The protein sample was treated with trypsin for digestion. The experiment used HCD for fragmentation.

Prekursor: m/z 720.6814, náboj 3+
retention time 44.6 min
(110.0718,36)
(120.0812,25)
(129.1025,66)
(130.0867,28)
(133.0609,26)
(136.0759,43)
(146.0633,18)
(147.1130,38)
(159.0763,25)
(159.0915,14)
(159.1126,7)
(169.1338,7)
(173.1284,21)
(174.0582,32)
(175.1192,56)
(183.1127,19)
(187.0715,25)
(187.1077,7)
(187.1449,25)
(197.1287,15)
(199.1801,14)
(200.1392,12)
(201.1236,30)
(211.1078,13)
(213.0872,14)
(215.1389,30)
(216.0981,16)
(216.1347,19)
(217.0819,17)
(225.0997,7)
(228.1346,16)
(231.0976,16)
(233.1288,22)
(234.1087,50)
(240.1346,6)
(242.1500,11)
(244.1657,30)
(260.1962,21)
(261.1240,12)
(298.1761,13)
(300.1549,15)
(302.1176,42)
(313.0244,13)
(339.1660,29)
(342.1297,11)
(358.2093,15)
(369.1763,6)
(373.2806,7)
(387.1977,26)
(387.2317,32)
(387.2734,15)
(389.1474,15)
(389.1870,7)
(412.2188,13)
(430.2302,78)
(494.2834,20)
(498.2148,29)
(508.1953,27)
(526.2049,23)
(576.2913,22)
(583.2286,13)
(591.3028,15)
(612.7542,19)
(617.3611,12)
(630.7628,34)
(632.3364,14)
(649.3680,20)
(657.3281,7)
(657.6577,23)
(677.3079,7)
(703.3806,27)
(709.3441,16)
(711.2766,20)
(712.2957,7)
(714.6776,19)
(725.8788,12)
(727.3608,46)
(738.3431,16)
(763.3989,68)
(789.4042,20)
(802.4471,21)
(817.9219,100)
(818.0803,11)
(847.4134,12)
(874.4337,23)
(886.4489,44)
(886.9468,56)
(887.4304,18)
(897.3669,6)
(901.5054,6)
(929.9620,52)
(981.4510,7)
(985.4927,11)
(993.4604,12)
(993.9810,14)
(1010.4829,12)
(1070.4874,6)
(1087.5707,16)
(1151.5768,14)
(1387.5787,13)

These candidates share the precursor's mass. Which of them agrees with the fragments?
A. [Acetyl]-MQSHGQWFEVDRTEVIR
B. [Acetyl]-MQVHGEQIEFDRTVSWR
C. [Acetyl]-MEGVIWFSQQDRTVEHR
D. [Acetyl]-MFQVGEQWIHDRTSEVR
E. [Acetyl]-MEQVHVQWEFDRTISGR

The peptide is [Acetyl]-MQSHGQWFEVDRTEVIR (A). Ion matches (b and y): 20 for A, 6 for B, 4 for C, 5 for D and 4 for E.

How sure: confident, 99%
Peaks accounted for: 110.0718 -> H immonium | 120.0812 -> F immonium | 146.0633 -> a1 | 159.0915 -> W immonium | 174.0582 -> b1 | 175.1192 -> y1 | 302.1176 -> b2 | 387.1977 -> int(RTE) | 387.2317 -> y6²⁺ | 387.2734 -> y3 | 389.1474 -> b3 | 494.2834 -> y8²⁺ | 498.2148 -> a4 | 508.1953 -> b4-H2O | 526.2049 -> b4 | 583.2286 -> b5 | 591.3028 -> y14³⁺ | 617.3611 -> y5 | 632.3364 -> y10²⁺ | 711.2766 -> b6 | 714.6776 -> p-H2O³⁺ | 789.4042 -> y12²⁺ | 817.9219 -> y13²⁺ | 886.4489 -> y14²⁺ | 886.9468 -> y14²⁺ 13C | 897.3669 -> b7 | 929.9620 -> y15²⁺ | 985.4927 -> y16-NH3²⁺ | 993.4604 -> b16²⁺ | 993.9810 -> y16²⁺ | 1387.5787 -> b11